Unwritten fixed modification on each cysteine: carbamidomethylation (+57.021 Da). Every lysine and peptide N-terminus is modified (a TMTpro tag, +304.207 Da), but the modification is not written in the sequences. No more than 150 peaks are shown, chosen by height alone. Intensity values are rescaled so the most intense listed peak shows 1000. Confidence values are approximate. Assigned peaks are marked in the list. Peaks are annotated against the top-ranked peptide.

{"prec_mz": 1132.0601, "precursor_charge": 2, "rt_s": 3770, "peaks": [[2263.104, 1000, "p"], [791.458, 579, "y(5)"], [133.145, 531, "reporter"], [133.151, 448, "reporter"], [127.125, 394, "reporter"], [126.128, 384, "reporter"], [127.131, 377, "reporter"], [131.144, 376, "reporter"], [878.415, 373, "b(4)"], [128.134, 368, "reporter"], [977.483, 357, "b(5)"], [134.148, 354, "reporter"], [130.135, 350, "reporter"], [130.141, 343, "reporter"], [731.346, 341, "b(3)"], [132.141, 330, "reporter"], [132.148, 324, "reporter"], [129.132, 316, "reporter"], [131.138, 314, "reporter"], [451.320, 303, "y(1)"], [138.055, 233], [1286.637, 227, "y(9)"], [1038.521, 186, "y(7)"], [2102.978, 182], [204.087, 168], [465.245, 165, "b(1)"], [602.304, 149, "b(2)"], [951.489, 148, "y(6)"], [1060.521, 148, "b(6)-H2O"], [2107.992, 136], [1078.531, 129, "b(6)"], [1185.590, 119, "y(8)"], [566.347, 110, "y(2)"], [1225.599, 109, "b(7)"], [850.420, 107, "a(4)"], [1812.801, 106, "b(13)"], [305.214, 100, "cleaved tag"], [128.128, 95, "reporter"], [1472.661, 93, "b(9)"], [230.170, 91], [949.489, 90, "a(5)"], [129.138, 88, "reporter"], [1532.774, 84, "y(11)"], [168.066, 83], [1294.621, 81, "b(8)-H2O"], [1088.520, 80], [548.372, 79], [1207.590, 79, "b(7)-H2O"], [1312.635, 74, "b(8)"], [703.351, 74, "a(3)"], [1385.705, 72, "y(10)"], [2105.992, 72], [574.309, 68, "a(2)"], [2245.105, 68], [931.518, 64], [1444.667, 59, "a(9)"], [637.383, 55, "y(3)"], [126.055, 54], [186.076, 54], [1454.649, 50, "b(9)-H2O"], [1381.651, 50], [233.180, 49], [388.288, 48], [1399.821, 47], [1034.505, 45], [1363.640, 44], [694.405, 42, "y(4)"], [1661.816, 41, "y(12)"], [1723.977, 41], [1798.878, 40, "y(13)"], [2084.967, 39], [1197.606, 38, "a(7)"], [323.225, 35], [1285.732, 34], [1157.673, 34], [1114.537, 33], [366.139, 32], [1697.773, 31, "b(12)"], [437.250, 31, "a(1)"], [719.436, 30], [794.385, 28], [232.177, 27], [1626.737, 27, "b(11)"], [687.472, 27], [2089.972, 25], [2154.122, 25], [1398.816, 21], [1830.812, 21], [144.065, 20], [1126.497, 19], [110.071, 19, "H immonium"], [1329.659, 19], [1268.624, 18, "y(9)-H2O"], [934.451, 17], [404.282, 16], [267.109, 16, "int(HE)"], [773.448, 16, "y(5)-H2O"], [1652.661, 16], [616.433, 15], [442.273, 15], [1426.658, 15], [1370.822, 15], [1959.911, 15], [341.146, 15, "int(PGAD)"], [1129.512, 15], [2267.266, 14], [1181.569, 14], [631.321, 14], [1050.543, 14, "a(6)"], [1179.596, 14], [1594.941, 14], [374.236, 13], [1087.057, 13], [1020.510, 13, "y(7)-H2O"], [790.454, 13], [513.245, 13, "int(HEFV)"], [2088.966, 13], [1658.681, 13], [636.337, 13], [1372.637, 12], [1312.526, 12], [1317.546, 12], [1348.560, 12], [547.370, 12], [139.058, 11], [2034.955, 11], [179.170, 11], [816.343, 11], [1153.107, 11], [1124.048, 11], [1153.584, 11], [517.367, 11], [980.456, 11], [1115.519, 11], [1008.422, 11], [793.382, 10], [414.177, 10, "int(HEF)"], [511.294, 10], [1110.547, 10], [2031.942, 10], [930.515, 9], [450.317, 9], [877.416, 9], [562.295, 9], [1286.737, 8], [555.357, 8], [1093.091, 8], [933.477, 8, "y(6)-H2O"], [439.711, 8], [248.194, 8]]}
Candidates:
1) CHEFVTFSCPGADK (prob. 0.99)
Modifications: only the fixed ones | Formula: C87[13C]14H153N21[15N]4O29S2 | Precursor mass error: -0.1 ppm | Intensity explained: 81% | Backbone bonds with an ion: 13 of 13 | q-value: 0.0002 | Observed mass: 2262.106 Da

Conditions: The biological material was derived from Rattus norvegicus. Digestion of the proteins employed trypsin. Acquisition was done on Q Exactive HF.